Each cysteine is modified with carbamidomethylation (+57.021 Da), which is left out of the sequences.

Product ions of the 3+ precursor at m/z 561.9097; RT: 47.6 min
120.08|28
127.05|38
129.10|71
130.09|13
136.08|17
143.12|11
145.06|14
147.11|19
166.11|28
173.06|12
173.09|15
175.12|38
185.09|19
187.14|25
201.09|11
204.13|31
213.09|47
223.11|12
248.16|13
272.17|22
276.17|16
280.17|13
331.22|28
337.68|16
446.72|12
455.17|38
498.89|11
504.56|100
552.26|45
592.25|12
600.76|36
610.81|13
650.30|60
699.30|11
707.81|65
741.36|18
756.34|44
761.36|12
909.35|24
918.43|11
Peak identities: y(1) = 175.12, y(2) = 331.22, y(2)++ = 166.11, y(4)++ = 280.17, y(5)++ = 337.68, y(9)++ = 600.76, y(10)++ = 650.30, y(11)++ = 707.81, y(12)++ = 756.34, y(12)+++ = 504.56, b(2) = 173.06, y(9)-NH3++ = 592.25, y(11)-NH3++ = 699.30, a(2) = 145.06
Ranked matches:
1) GDPDVCNHDDLDRR (0.99)
Modifications: only the fixed ones
Formula: C65H102N24O27S
Bond coverage: 8 of 13
From protein: Anaphylatoxin-like domain-containing protein (NEMVEDRAFT_v1g202815, A7RVN3)
Residues: 43-56
Taxon: Nematostella vectensis
Measured neutral mass: 1682.707 Da
Stretches of unproven order: G1-D2, C6-D9, L11-D12

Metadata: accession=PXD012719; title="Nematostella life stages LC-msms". Material from Nematostella vectensis was analysed. The digesting enzyme was trypsin. Run on Q Exactive, fragmented with HCD.